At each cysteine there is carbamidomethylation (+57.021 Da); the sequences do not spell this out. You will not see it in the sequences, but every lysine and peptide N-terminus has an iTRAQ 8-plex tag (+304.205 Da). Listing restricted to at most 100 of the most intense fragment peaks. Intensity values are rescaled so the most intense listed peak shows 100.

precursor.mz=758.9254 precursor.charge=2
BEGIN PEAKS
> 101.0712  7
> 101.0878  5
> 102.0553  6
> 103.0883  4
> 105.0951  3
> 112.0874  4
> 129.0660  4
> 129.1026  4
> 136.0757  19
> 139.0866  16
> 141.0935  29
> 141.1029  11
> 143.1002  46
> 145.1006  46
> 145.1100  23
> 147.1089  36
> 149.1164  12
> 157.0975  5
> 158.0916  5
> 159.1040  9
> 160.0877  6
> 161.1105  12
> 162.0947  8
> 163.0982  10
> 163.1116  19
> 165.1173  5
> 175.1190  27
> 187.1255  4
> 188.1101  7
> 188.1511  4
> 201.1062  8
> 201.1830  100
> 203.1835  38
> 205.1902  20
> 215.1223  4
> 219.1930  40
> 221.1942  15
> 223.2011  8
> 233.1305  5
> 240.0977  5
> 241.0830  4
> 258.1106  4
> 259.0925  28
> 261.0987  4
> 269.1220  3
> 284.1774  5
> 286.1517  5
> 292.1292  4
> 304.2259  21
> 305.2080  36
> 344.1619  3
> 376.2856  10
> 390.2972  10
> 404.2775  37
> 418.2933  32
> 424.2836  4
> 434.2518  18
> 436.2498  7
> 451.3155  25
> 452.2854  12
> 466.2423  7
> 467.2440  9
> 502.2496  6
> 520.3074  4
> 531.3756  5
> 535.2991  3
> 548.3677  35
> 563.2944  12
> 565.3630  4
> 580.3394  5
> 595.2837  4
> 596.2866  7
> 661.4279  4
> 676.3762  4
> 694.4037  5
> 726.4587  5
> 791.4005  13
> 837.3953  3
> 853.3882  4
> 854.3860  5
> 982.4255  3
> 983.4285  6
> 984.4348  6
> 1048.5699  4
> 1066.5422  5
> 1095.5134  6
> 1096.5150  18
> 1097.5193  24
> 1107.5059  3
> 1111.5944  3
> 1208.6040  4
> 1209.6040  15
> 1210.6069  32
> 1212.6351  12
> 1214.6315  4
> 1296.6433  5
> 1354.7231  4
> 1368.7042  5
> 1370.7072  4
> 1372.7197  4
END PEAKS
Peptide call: EELDFQK
Confidence: 0.90
Modifications: only the fixed ones; Theoretical neutral mass: 1515.8394 Da; Precursor error: -2.1 ppm; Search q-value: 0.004; Precursor neutral mass: 1515.836 Da
Ion assignments:
101.0712: imm Q
102.0553: imm E
305.2080: intact tag
434.2518: b1
451.3155: y1
535.2991: a2
563.2944: b2
676.3762: b3
791.4005: b4
1066.5422: b6

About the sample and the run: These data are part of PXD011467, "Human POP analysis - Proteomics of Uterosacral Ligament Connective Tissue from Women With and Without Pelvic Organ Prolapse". Derived from Homo sapiens. Proteolytic enzyme: trypsin. The instrument was Q Exactive.